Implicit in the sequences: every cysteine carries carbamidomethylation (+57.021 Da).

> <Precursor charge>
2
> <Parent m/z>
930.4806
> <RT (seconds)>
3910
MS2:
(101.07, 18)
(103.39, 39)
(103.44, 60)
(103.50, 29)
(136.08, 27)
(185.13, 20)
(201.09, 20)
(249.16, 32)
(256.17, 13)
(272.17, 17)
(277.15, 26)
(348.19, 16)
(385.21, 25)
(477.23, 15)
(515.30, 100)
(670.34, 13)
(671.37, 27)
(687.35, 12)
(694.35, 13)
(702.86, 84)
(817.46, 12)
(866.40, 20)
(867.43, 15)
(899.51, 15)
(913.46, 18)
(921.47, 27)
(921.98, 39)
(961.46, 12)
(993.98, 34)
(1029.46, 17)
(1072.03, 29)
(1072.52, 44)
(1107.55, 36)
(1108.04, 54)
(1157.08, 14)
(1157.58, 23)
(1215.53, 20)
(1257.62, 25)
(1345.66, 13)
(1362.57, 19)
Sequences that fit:
1. VLQDQTFEVLGDSRPR (0.90)
PTMs: none; Molecular formula: C80H130N24O27; Theoretical neutral mass: 1858.9537 Da; Mass error: -3.8 ppm; Bond coverage: 5 of 15; Neutral mass: 1858.947 Da; Order not shown by the fragments: V1-D4, Q5-E8, V9-L10, G11-D12, S13-R14, P15-R16
Peak identities: 101.07 is imm Q; 272.17 is y2; 385.21 is internal VLGD; 477.23 is internal TFEV; 515.30 is y4; 687.35 is y6; 694.35 is y12-NH3 2+; 702.86 is y12 2+; 899.51 is y8; 921.47 is p-H2O 2+; 921.98 is p-NH3 2+; 961.46 is b8; 1345.66 is b12

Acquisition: Digestion was done with trypsin. Mass spectrometer Orbitrap Exploris 480, fragmentation HCD.